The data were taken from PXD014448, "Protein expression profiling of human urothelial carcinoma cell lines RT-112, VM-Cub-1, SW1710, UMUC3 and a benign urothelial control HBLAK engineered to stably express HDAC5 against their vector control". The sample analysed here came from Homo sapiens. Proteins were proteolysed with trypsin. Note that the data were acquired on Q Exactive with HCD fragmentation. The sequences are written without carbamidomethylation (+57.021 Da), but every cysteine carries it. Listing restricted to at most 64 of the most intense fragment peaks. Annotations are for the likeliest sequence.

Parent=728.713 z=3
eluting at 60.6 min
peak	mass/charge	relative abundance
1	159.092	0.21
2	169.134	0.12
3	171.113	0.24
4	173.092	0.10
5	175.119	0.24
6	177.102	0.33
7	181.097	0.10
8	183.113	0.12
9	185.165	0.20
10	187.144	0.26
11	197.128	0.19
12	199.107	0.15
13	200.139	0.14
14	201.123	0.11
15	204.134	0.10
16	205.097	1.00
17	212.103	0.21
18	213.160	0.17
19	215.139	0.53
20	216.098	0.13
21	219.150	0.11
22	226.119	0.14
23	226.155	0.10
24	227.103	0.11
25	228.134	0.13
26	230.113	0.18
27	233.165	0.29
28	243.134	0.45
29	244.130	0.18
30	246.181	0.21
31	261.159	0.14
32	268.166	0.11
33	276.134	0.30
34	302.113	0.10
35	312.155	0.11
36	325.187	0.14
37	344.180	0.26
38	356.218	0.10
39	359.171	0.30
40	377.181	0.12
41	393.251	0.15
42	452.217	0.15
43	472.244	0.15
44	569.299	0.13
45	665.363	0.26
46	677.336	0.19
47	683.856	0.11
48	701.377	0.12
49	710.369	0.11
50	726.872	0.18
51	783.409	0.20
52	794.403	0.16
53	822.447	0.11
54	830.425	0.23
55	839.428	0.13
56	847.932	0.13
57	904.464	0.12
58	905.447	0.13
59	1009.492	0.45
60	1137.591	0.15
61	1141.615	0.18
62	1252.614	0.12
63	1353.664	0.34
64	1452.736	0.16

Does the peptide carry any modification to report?
No reportable modification.

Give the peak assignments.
{"b2+": 205.097, "TL internal": 215.139, "LE internal": 243.134, "y9+": 1009.492, "y12+": 1353.664, "a2+": 177.102, "b3+": 276.134, "b4-H2O+": 359.171, "y6+": 665.363, "TLE internal": 344.180, "TL-CO internal": 187.144, "GAT-H2O internal": 212.103, "y2+": 246.181, "y14++": 783.409, "IV-CO internal": 185.165, "y3++": 197.128, "y12++": 677.336, "GAT internal": 230.113, "DK internal": 244.130, "y13++": 726.872, "IV internal": 213.160, "y7+": 794.403, "y13+": 1452.736, "y3+": 393.251, "y10+": 1137.591, "y4++": 261.159, "SQ internal": 216.098, "y10++": 569.299, "y15-NH3++": 839.428, "y15++": 847.932, "VT-H2O internal": 183.113, "y11+": 1252.614, "b4+": 377.181, "VT internal": 201.123, "AT internal": 173.092, "LEI internal": 356.218}

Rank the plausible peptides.
FGATLEIVTDKSQEGSQFVK
Match confidence: high
Lower-ranked matches: n/a

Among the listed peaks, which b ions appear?
b2, b3 and b4.

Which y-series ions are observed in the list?
y2, y3, y4, y6, y7, y9, y10, y11, y12, y13, y14 and y15.

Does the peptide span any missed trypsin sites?
Total missed: 1 (after K11).

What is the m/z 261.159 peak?
The ion observed at m/z 261.159 is y4++. It represents the last 4 residues (QFVK), charge 2+.